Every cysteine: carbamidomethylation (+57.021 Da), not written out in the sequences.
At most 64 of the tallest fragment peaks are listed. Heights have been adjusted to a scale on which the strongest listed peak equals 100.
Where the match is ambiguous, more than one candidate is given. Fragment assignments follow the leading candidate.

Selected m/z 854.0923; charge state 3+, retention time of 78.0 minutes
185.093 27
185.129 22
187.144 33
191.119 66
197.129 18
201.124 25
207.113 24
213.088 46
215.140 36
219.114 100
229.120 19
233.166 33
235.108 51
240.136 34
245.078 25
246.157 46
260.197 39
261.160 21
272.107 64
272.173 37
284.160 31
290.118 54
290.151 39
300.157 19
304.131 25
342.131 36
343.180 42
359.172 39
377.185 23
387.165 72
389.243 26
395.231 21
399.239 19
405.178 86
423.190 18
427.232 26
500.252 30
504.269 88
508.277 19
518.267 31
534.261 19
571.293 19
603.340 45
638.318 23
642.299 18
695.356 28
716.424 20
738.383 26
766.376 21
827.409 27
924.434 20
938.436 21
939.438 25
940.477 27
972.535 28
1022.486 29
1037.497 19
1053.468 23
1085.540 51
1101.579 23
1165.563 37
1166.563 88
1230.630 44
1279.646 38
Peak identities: y(3) 395.23, y(5) 695.36, y(7) 924.43, y(8) 1053.47, y(9) 1166.56, y(10) 1279.65, b(2) 261.16, b(5) 642.30, b(7) 827.41, b(8) 940.48, a(2) 233.17
Likeliest peptide: IFDEHGKIPDEILENDHYFTK, probability 0.90
PTMs: none | Precursor error: +10.5 ppm | Explained intensity: 15% | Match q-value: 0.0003 | Measured neutral mass: 2559.255 Da

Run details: Organisms in this study: Candidatus Kuenenia stuttgartensis and Candidatus Brocadia sapporoensis. Recorded for this sample: material: enrichment culture biomass. Protease used: trypsin. The peptide ions were fragmented by HCD; the mass spectrometer was Q Exactive.